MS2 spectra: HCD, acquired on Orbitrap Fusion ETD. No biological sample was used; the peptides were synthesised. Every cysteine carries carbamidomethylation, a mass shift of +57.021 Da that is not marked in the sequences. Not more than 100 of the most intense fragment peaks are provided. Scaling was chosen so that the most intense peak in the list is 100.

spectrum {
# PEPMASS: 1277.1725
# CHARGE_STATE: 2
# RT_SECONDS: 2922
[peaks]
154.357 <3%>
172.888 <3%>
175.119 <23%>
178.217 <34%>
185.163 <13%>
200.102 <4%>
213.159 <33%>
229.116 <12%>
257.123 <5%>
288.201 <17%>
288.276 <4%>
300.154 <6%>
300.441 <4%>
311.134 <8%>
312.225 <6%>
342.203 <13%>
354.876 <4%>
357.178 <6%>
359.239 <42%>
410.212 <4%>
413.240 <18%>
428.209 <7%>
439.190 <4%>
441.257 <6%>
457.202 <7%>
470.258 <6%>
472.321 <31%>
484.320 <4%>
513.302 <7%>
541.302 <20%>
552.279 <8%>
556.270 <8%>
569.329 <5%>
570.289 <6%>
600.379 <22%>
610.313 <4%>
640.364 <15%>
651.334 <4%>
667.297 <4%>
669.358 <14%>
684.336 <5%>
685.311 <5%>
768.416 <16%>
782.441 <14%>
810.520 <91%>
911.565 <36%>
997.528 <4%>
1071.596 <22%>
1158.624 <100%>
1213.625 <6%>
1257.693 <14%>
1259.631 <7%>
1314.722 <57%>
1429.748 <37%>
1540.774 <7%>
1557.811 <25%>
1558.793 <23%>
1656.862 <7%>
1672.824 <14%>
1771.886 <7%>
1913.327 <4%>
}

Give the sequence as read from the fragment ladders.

The neutral mass calculated from the precursor m/z 1277.1725 and charge 2+ is 2552.330 Da.

y series from the C-terminal end, starting value H2O + H+ (19.018):
y1 175.119: +156.101 = R
y2 288.201: +113.082 = L/I
y3 359.239: +71.038 = A
y4 472.321: +113.082 = L/I
y5 600.379: +128.058 = Q
y7 810.520: +210.141 = a gap that may be L/I + P (this step gives no order)
y8 911.565: +101.045 = T
y9 1071.596: +160.031 = C(+57.02)
y10 1158.624: +87.028 = S
y11 1257.693: +99.069 = V
y12 1314.722: +57.029 = G
y13 1429.748: +115.026 = D
y14 1557.811: +128.063 = Q
y15 1656.862: +99.051 = V
y16 1771.886: +115.024 = D
From the final y ion to the full peptide (MH+): 781.45 = residues left unassigned

b ions read from the N-terminal end; the starting point is a proton (1.007):
b2 213.159: +212.152 = a gap that may be L/I + V (this step gives no order)
b3 342.203: +129.044 = E
b4 413.240: +71.037 = A
b5 470.258: +57.018 = G
b6 541.302: +71.044 = A
b7 669.358: +128.056 = Q
b8 782.441: +113.083 = L/I

Sequence with mass gaps: [212.152]EAGAQLDVQDGVSCT[210.141]QLALR. Any L could be I.

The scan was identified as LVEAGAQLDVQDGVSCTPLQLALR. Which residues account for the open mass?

212.152 Da is LV, whose residues add up to 212.152.
210.141 Da is PL, whose residues add up to 210.137.
Total: 2552.327 Da calculated, 2552.330 Da from the precursor.

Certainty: 99%
Ion assignments: y1 = 175.119 | a2 = 185.163 | int(AQ) = 200.102 | b2 = 213.159 | int(VE) = 229.116 | int(GAQ) = 257.123 | y2 = 288.201 | int(VEA) = 300.154 | b3 = 342.203 | int(QLD) = 357.178 | y3 = 359.239 | b4 = 413.240 | int(AQLD) = 428.209 | b5 = 470.258 | y4 = 472.321 | a6 = 513.302 | b6 = 541.302 | y5 = 600.379 | b7-H2O = 651.334 | b7 = 669.358 | b8 = 782.441 | y7 = 810.520 | y8 = 911.565 | y9 = 1071.596 | y10 = 1158.624 | y11 = 1257.693 | y12 = 1314.722 | y13 = 1429.748 | y14-NH3 = 1540.774 | y14 = 1557.811 | y14 M+1 = 1558.793 | y15 = 1656.862 | y16 = 1771.886